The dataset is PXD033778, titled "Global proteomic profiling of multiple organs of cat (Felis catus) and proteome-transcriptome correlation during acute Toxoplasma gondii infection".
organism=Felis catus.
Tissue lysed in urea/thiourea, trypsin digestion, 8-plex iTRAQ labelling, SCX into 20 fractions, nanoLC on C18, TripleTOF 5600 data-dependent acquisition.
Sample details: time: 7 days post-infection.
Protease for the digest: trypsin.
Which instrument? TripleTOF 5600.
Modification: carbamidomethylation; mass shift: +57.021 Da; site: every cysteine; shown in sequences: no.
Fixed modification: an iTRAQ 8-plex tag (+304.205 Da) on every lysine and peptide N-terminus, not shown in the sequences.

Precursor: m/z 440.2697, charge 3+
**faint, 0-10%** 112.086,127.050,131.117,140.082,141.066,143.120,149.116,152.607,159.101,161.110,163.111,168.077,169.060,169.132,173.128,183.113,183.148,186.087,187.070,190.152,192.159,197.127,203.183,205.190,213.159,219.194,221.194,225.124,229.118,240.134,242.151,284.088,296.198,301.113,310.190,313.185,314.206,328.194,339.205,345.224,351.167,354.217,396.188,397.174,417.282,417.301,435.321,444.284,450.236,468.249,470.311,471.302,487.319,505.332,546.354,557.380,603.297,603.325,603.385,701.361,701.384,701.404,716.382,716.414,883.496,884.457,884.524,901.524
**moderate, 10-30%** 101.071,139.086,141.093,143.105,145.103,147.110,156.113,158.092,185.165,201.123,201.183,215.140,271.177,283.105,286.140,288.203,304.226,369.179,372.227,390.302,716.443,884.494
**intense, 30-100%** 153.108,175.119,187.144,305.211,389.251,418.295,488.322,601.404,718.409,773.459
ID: LQGDLVTIR [near certain, 99%]
Chemical formula: C51[13C]7H103N16[15N]O17
Theoretical neutral mass: 1317.7923 Da
Matched intensity: 66%
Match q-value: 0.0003
Source protein: Titin (TTN, A0ABI8A553)
Location: 31195-31203
Neutral mass: 1317.787 Da
Residues the ladder does not order: none
Peaks accounted for: y1 +R 175.119, y2 +I 288.203, y3 +T 389.251, y4 +V 488.322, y5 +L 601.404, y6 +D 716.443, y7 +G 773.459, y8 +Q 901.524, b1 +L 418.295, b2 +Q 546.354, b3 +G 603.385, b4 +D 718.409, y1-NH3 158.092, y2-NH3 271.177, y3-NH3 372.227, y4-H2O 470.311, y8-H2O 883.496, y8-NH3 884.494, b4-NH3 701.384, a1 390.302, int(VT-CO) 173.128, int(VT-H2O) 183.113, int(LV-CO) 185.165, int(QG) 186.087, int(TI-CO) 187.144, int(TI-H2O) 197.127, int(VT) 201.123, int(LV) 213.159, int(TI) 215.140, int(DL) 229.118, int(GDL) 286.140, int(LVT-H2O) 296.198, int(QGD) 301.113, int(LVT) 314.206, Imm-Q 101.071, Imm-R-NH3 112.086, whole tag 305.211